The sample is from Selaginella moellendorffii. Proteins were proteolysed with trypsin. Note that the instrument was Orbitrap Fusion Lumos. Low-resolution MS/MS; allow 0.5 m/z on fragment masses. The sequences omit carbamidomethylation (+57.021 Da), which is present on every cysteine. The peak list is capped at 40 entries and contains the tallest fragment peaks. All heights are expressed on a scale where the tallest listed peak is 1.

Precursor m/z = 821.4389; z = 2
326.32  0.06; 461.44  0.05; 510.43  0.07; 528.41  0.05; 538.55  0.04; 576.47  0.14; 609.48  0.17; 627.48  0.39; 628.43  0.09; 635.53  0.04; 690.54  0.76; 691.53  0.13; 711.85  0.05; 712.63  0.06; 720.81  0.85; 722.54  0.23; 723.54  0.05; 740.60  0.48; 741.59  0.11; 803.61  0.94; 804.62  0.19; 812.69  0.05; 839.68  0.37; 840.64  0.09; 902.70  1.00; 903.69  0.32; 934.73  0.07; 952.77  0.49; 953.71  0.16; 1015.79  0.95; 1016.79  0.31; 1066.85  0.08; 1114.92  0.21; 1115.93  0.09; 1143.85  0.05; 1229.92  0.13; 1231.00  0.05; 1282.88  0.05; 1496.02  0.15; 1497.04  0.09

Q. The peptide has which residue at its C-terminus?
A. K, lysine.

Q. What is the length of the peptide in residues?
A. Number of residues: 16.

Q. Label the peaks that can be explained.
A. [(461.44, "y5"), (576.47, "y6 +D"), (690.54, "y7 +N"), (803.61, "y8 +I"), (902.70, "y9 +V"), (1015.79, "y10 +I"), (1114.92, "y11 +V"), (1229.92, "y12 +D"), (720.81, "y14 2+ +PL"), (528.41, "b5"), (627.48, "b6 +V"), (740.60, "b7 +I"), (839.68, "b8 +V"), (952.77, "b9 +I"), (1066.85, "b10 +N"), (1282.88, "b12 +DT"), (1496.02, "b15 +GGV"), (510.43, "b5-H2O"), (609.48, "b6-H2O"), (722.54, "b7-H2O"), (934.73, "b9-H2O"), (712.63, "a7"), (812.69, "precursor-H2O 2+"), (628.43, "b6 13C"), (691.53, "y7 13C"), (741.59, "b7 13C"), (804.62, "y8 13C"), (840.64, "b8 13C"), (903.69, "y9 13C"), (953.71, "b9 13C"), (1016.79, "y10 13C"), (1115.93, "y11 13C"), (1231.00, "y12 13C"), (1497.04, "b15 13C")]

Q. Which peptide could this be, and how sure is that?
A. DSPLDVIVINDTGGVK
ID confidence: secure, 99%
Also possible: none close

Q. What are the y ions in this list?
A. y5, y6, y7, y8, y9, y10, y11, y12 and y14.

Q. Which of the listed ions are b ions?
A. b5, b6, b7, b8, b9, b10, b12 and b15.

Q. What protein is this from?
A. Glyceraldehyde-3-phosphate dehydrogenase (SELMODRAFT_181561, D8SPI9), residues 91 to 106 (other genes whose proteins hold it: 1).

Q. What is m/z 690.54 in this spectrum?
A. The peak at m/z 690.54 is y7: the last 7 residues (NDTGGVK), charge 1+.